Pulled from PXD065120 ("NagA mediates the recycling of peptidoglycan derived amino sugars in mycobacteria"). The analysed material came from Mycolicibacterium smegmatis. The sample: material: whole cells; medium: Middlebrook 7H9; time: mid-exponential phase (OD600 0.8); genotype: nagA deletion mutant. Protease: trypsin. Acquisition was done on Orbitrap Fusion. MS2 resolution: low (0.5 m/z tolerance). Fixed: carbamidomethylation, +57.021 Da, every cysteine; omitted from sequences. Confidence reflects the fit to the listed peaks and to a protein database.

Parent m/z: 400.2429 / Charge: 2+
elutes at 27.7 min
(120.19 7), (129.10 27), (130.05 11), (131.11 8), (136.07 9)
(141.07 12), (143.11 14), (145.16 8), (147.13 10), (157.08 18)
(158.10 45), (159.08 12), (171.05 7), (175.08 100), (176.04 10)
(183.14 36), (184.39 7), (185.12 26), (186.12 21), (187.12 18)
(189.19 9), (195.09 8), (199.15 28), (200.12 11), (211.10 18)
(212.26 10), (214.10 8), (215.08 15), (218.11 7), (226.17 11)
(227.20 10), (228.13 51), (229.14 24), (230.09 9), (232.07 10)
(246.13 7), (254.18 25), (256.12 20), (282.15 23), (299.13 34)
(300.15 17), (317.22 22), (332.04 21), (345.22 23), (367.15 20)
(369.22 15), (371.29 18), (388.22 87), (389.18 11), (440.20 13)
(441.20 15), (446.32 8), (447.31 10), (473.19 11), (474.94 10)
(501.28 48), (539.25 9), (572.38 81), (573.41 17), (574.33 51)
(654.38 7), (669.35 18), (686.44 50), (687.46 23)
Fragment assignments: y1 (175.08), y2 (246.13), y3 (317.22), y4 (388.22), y4(2+) (195.09), y5 (501.28), y6 (572.38), y7 (686.44), b2 (228.13), b3 (299.13), y1-H2O (157.08), y1-NH3 (158.10), y7-NH3 (669.35), b2-NH3 (211.10), b3-NH3 (282.15), y4 M+1 (389.18), y6 M+1 (573.41), y7 M+1 (687.46)
Proposed sequence: INALAAAR (99%)
Formula: C34H62N12O10; Theoretical neutral mass: 798.4712 Da; Share of listed intensity explained: 49%; Bonds covered: 7 of 7; Measured neutral mass: 798.471 Da; Stretches of unproven order: none